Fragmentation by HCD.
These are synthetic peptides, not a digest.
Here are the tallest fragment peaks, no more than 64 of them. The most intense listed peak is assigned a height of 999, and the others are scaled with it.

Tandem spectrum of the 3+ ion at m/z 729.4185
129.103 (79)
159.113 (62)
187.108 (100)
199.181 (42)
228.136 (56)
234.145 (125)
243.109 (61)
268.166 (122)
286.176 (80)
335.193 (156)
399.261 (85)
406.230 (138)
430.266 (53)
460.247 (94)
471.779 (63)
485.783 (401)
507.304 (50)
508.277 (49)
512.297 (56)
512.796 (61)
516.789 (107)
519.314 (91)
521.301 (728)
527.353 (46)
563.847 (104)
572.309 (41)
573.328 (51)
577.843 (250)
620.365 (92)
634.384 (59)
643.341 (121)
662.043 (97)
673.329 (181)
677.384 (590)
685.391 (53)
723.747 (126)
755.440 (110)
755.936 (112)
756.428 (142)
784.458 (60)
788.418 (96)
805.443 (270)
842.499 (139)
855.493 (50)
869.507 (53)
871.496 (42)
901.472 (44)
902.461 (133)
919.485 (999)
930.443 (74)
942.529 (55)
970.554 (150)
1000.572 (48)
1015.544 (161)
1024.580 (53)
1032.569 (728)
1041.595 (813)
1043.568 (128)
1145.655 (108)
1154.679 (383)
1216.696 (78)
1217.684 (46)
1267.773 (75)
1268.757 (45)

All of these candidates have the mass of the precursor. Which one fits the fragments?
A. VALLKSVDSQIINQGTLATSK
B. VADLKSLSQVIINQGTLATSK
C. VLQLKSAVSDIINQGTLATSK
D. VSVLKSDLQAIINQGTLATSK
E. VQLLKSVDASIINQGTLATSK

The answer is D. How many b and y ions match? 20 for A, 21 for B, 20 for C, 29 for D and 21 for E.

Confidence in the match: 0.99
Identified fragments: 234.145 is y2, 335.193 is y3, 406.230 is y4, 519.314 is y5, 620.365 is y6, 677.384 is y7, 805.443 is y8, 919.485 is y9, 460.247 is y9++, 1032.569 is y10, 516.789 is y10++, 1145.655 is y11, 573.328 is y11++, 1216.696 is y12, 1000.572 is y19++, 187.108 is b2, 286.176 is b3, 399.261 is b4, 527.353 is b5, 842.499 is b8, 970.554 is b9, 485.783 is b9++, 1041.595 is b10, 521.301 is b10++, 1154.679 is b11, 577.843 is b11++, 1267.773 is b12, 634.384 is b12++, 755.440 is b14++, 129.103 is y1-H2O, 788.418 is y8-NH3, 901.472 is y9-H2O, 902.461 is y9-NH3, 1015.544 is y10-NH3, 508.277 is y10-NH3++, 942.529 is y18-NH3++, 268.166 is b3-H2O, 512.297 is b10-H2O++, 159.113 is a2, 723.747 is precursor-NH3+++, 228.136 is int. IN, 243.109 is int. NQ, 512.796 is b10-H2O++ isotope, 755.936 is b14++ isotope